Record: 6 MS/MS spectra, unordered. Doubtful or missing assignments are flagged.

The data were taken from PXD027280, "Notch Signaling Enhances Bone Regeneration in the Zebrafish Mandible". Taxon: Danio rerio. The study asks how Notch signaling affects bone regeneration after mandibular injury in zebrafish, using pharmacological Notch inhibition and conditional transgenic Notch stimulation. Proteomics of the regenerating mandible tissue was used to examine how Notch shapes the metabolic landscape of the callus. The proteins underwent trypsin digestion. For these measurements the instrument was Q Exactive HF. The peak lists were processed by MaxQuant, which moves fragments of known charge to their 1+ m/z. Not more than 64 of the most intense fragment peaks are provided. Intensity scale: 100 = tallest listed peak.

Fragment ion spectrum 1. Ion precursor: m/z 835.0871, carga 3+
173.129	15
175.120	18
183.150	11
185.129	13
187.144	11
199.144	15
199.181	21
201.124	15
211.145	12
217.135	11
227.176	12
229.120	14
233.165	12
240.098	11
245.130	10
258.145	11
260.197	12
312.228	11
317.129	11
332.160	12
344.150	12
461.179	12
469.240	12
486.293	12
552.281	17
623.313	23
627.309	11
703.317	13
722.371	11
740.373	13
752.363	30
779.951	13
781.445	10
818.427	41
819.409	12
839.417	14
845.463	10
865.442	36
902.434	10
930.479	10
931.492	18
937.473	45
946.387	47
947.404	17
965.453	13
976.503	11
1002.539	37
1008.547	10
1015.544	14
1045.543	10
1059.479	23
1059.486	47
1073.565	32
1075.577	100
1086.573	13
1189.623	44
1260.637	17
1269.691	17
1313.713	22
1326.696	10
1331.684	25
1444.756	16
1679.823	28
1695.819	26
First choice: [Carbamidomethyl]-MQGSLEDQIIAANPLLEAYGNAK
Estimated probability: 0.45
Alternative assignments: M[Carbamidomethyl]QGSLEDQIIAANPLLEAYGNAK (0.30)
Assignments, taking the likeliest candidate: [(552.281, "y5"), (623.313, "y6 +A"), (752.363, "y7 +E"), (865.442, "y8 +L"), (1075.577, "y10 +PL"), (1189.623, "y11 +N"), (1260.637, "y12 +A"), (1331.684, "y13 +A"), (1444.756, "y14 +I"), (317.129, "b2 +[Carbamidomethyl]-MQ"), (461.179, "b4 +GS"), (703.317, "b6 +LE"), (946.387, "b8 +DQ"), (1059.479, "b9 +I"), (201.124, "y2-17"), (258.145, "int GSL")]

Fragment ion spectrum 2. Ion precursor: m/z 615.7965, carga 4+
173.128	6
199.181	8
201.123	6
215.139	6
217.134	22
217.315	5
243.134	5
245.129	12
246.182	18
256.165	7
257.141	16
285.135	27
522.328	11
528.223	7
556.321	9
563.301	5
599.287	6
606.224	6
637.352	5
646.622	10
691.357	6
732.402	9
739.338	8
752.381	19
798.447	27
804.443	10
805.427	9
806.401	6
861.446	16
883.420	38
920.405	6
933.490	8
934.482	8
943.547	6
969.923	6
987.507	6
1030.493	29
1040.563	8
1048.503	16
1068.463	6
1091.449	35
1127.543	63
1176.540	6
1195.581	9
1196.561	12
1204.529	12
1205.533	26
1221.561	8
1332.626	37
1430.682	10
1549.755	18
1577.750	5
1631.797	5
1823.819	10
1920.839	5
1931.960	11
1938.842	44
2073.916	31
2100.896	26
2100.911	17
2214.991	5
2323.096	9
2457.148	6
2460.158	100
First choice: HFNEYRDELKPFMDDYLVK isolated at M+1
Estimated probability: 0.85
Alternative assignments: none found
Assignments: [(246.182, "y2 +VK"), (522.328, "y4 +YL"), (637.352, "y5 +D"), (752.381, "y6 +D"), (883.420, "y7 +M"), (1030.493, "y8 +F"), (1127.543, "y9 +P"), (1931.960, "y15"), (285.135, "b2 +HF"), (528.223, "b4 +NE"), (1091.449, "b8"), (1204.529, "b9 +L"), (1332.626, "b10 +K"), (646.622, "b15^3+"), (2100.911, "b16 +Y"), (1920.839, "b15-17"), (257.141, "a2"), (1176.540, "a9"), (606.224, "int PFMDD"), (1205.533, "b9 13C")]

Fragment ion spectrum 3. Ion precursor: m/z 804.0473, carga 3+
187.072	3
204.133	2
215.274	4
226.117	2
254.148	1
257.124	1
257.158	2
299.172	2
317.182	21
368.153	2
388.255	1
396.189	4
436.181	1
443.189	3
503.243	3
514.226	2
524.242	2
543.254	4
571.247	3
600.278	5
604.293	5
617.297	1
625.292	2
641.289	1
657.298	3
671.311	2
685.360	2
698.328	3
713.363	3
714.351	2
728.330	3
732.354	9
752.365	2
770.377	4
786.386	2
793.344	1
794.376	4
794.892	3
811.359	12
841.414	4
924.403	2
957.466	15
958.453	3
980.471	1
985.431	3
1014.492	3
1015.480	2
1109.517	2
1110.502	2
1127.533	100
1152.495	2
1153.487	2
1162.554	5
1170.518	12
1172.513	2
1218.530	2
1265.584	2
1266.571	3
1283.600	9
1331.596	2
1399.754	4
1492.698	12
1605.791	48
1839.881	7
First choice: GEQGAAGPP[Oxidation]GFQGLP[Oxidation]GPQGATGEP[Oxidation]GK
Estimated probability: 0.70
Alternative assignments: none found
Assignments: [(204.133, "y2 +GK"), (317.182, "y3 +P[Oxidation]"), (503.243, "y5 +GE"), (604.293, "y6 +T"), (732.354, "y8 +GA"), (957.466, "y10 +PQ"), (1014.492, "y11 +G"), (1127.533, "y12 +P[Oxidation]"), (1839.881, "y19"), (187.072, "b2 +GE"), (443.189, "b5 +QGA"), (514.226, "b6 +A"), (571.247, "b7 +G"), (985.431, "b11"), (1170.518, "b13 +QG"), (1283.600, "b14 +L"), (299.172, "y3-18"), (714.351, "y8-18"), (1109.517, "y12-18"), (1110.502, "y12-17"), (1152.495, "b13-18"), (1153.487, "b13-17"), (1265.584, "b14-18"), (1266.571, "b14-17"), (543.254, "a7"), (226.117, "int PQ"), (257.124, "int QGA"), (396.189, "int P[Oxidation]GPQ"), (600.278, "int PP[Oxidation]GFQG")]

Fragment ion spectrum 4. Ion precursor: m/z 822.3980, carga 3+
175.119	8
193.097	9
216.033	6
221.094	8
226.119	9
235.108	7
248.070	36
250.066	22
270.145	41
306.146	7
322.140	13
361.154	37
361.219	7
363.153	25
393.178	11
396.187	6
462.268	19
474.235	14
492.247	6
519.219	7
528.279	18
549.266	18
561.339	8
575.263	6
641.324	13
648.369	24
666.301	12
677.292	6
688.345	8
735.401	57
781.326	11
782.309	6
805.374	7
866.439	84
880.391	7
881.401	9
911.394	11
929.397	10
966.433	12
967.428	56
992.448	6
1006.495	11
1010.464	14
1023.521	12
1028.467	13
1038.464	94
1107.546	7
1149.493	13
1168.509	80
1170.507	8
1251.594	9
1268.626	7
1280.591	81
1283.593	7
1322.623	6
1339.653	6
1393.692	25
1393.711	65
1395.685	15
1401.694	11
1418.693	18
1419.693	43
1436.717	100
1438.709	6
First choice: GYTSQSAYAVPAGSTRMSSVTSVR isolated at M+2
Estimated probability: 0.90
Alternative assignments: none found
Assignments: [(175.119, "y1 +R"), (361.219, "y3 +SV"), (462.268, "y4 +T"), (561.339, "y5 +V"), (648.369, "y6 +S"), (735.401, "y7 +S"), (866.439, "y8 +M"), (221.094, "b2 +GY"), (322.140, "b3 +T"), (929.397, "b9"), (1028.467, "b10 +V"), (1418.693, "y14-17"), (519.219, "b5-18"), (677.292, "b7-18"), (911.394, "b9-18"), (1010.464, "b10-18"), (193.097, "a2"), (226.119, "int PAG"), (306.146, "int AYA"), (393.178, "int SAYA"), (1419.693, "y14-17 13C")]

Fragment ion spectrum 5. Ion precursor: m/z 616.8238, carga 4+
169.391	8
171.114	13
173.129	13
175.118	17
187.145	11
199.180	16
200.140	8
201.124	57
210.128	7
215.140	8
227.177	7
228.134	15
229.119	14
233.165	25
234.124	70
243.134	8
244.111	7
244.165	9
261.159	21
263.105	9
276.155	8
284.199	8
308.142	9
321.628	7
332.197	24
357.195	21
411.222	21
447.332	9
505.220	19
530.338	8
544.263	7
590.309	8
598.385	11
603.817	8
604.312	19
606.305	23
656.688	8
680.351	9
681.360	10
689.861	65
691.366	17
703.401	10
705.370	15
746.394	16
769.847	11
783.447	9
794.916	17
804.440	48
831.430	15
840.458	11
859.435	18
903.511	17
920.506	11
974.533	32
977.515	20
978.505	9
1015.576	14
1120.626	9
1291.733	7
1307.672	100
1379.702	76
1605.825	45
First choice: NFWGLIQNLATTQHGLLSH[Carbamidomethyl]EK
Estimated probability: 0.65
Alternative assignments: NFWGLIQNLATTQH[Carbamidomethyl]GLLSHEK (0.05)
Assignments, taking the likeliest candidate: [(276.155, "y2 +EK"), (783.447, "y6"), (840.458, "y7 +G"), (977.515, "y8 +H"), (603.817, "y10^2+ +TQ"), (1307.672, "y11 +T"), (689.861, "y12^2+ +A"), (746.394, "y13^2+ +L"), (1605.825, "y14 +N"), (505.220, "b4"), (859.435, "b7 +LIQ"), (794.916, "y14-17^2+"), (244.111, "b2-18"), (234.124, "a2"), (284.199, "int GLI"), (357.195, "int WGL")]

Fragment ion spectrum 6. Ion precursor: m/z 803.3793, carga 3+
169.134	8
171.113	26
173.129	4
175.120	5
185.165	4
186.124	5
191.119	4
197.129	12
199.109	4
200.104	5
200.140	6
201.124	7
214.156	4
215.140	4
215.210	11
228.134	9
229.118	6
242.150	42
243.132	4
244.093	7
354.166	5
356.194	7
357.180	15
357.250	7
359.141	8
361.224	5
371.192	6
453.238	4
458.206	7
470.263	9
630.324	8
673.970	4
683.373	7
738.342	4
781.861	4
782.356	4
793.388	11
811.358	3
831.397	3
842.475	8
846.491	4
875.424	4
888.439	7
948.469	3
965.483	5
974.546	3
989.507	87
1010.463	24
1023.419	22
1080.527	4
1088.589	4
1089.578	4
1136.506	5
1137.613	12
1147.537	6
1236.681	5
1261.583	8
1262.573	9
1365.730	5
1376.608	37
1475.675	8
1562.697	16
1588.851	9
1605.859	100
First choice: GIAFPTC[Carbamidomethyl]VSVNN[Deamidated]C[Carbamidomethyl]VC[Carbamidomethyl]HFSPIK
Estimated probability: 0.35
Alternative assignments: GIAFPTC[Carbamidomethyl]VSVN[Deamidated]NC[Carbamidomethyl]VC[Carbamidomethyl]HFSPIK (0.30); GIAFPTC[Carbamidomethyl]VSVN[Deamidated]NC[Carbamidomethyl]VC[Carbamidomethyl]HFSPLK (0.30)
Assignments, taking the likeliest candidate: [(357.250, "y3 +PIK"), (888.439, "y7"), (1147.537, "y9 +C[Carbamidomethyl]V"), (1262.573, "y10 +N[Deamidated]"), (1376.608, "y11 +N"), (1475.675, "y12 +V"), (738.342, "y12^2+"), (1562.697, "y13 +S"), (781.861, "y13^2+"), (831.397, "y14^2+ +V"), (1010.463, "y17^2+ +PTC[Carbamidomethyl]"), (171.113, "b2 +GI"), (242.150, "b3 +A"), (1261.583, "b12"), (356.194, "y6-17^2+"), (214.156, "a3"), (359.141, "int PTC[Carbamidomethyl]"), (458.206, "int PTC[Carbamidomethyl]V"), (782.356, "y13^2+ 13C")]